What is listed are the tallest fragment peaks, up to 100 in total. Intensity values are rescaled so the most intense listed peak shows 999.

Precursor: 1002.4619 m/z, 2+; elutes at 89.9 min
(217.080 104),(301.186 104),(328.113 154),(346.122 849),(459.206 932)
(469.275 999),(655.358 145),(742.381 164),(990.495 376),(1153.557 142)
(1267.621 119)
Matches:
  [Acetyl]-SSELMFNYTFSWPAGPK [secure]
PTMs: acetylation on the N-terminus | Bonds covered: 10 of 16 | Protein match: Cruciform DNA-recognizing protein 1 (CRP1, P38845) | Protein positions: 2-18 | Protein's organism: Saccharomyces cerevisiae | Observed mass: 2002.909 Da | Residues the ladder does not order: S1-S2, M5-F6, T9-F10, P13-A14, G15-K17
Peak annotations: 217.080 [b2]; 301.186 [y3]; 328.113 [b3-H2O]; 346.122 [b3]; 459.206 [b4]; 469.275 [y5]; 655.358 [y6]; 742.381 [y7]; 990.495 [y9]; 1153.557 [y10]; 1267.621 [y11]

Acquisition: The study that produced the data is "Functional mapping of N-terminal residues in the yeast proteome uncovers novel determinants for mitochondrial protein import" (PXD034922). The biological source of the sample is Saccharomyces cerevisiae. Peptides were produced with trypsin as the protease. The instrument in this experiment was Q Exactive; ions were fragmented by HCD.